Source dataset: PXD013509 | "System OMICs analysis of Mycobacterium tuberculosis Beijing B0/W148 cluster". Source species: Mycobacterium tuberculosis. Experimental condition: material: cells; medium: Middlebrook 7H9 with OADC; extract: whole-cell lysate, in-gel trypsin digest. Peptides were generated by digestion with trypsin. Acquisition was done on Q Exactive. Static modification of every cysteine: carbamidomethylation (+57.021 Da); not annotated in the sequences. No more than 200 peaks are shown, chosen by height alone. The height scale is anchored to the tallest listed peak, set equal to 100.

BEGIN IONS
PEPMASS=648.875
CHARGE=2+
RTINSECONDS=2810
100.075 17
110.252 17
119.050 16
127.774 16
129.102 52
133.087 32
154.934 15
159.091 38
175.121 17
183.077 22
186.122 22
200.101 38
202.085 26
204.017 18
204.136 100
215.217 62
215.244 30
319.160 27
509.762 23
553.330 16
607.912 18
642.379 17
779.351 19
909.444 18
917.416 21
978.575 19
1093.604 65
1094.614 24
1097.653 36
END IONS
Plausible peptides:
#1 AQWLRPLLDGK, 90%
Formula: C60H97N17O15
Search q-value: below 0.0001
Protein: Probable acyl-CoA dehydrogenase FadE2 (fadE2, P96831)
Location: 118-128
Organism: Mycobacterium tuberculosis
Observed mass: 1295.735 Da
Residues the ladder does not order: A1-Q2, W3-R5, P6-L8, G10-K11
Fragment matches:
  129.10 y1-H2O
  159.09 imm. W
  183.08 b2-NH3
  186.12 y2-H2O
  200.10 b2
  204.14 y2
  319.16 y3
  642.38 y6
  978.58 b8
  1093.60 b9
  1094.61 b9 isotope
  1097.65 y9